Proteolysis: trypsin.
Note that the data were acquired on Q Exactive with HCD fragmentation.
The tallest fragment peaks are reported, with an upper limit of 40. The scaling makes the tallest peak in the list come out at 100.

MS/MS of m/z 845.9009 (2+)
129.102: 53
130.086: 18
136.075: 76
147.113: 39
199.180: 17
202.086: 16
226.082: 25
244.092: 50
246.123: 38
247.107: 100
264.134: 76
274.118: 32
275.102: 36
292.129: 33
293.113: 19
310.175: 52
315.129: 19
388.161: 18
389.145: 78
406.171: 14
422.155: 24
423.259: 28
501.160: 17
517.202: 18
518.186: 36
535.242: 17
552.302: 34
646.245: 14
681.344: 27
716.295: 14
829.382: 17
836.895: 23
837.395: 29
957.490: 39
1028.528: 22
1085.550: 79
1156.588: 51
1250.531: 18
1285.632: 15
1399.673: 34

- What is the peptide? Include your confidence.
  - QYNEAGALYEELYK [almost certain]

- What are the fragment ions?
  129.102	y1-18
130.086	y1-17
136.075	imm(Y)
147.113	y1
226.082	int NE-18
244.092	int NE
264.134	a2
274.118	b2-18
275.102	b2-17
292.129	b2
293.113	int YE
310.175	y2
315.129	int NEA
388.161	b3-18
389.145	b3-17
406.171	b3
422.155	int YEE
423.259	y3
517.202	b4-18
518.186	b4-17
535.242	int LYEE
552.302	y4
646.245	b6-17
681.344	y5
716.295	b7-18
829.382	b8-18
836.895	p-18^2+
837.395	p-17^2+
957.490	y7
1028.528	y8
1085.550	y9
1156.588	y10
1250.531	b11-18
1285.632	y11
1399.673	y12